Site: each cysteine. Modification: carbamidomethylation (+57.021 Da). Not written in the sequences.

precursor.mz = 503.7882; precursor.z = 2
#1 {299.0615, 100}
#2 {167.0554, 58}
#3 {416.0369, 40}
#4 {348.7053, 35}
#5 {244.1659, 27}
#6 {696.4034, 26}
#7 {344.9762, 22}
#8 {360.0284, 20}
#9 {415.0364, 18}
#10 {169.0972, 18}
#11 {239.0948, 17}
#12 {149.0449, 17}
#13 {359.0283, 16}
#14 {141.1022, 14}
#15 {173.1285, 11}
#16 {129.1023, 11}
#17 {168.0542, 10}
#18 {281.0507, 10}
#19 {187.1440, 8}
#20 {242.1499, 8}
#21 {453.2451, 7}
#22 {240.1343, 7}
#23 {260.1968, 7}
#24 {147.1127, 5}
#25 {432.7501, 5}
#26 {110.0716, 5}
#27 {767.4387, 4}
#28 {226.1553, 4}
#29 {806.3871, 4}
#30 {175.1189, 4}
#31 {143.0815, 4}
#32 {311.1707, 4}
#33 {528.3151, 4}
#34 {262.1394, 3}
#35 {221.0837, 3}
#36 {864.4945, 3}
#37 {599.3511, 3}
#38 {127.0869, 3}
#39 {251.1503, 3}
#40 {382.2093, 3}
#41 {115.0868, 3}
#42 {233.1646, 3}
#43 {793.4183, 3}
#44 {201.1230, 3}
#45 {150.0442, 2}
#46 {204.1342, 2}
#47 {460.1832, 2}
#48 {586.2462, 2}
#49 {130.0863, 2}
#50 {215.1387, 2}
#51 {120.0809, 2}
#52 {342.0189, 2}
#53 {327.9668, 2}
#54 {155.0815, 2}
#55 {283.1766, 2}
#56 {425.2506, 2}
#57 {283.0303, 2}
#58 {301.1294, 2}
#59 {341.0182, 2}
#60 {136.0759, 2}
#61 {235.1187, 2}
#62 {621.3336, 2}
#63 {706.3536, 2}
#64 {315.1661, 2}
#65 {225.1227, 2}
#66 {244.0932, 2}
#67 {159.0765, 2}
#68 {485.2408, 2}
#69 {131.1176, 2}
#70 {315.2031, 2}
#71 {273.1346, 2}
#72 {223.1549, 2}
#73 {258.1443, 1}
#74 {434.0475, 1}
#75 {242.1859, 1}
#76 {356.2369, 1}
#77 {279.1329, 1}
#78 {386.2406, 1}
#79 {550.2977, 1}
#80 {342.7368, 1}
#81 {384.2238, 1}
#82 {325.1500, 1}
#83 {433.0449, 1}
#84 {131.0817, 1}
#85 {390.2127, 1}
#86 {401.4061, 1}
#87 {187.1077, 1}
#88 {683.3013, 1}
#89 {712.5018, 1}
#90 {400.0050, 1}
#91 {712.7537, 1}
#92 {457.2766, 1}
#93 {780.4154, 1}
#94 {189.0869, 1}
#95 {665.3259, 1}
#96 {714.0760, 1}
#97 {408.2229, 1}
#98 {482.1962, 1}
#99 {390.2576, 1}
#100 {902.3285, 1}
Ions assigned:
mz,ion
147.1127,y1+
244.1659,y2+
315.2031,y3+
386.2406,y4+
457.2766,y5+
528.3151,y6+
599.3511,y7+
696.4034,y8+
348.7053,y8++
767.4387,y9+
384.2238,y9++
864.4945,y10+
432.7501,y10++
143.0815,b2+
240.1343,b3+
311.1707,b4+
408.2229,b5+
550.2977,b7+
621.3336,b8+
129.1023,y1-H2O+
130.0863,y1-NH3+
226.1553,y2-H2O+
390.2127,b5-H2O+
115.0868,a2+
283.1766,a4+
382.2093,internal PAAAA
453.2451,internal PAAAAA
Hits:
#1 AAPAPAAAAAPK	99%
Elemental formula: C45H75N13O13
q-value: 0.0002
Residues the ladder does not order: none

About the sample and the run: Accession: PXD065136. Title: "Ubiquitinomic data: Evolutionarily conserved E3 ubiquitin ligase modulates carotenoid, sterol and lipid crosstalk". Sample organism: Phaffia rhodozyma. The sample: strain: CBS 6938; genotype: wild type; material: cells; time: 12 h culture; extract: K-ε-GG ubiquitin remnant peptide enrichment. Digestion protease: trypsin. Tandem mass spectra were obtained on Q Exactive HF-X by means of HCD fragmentation.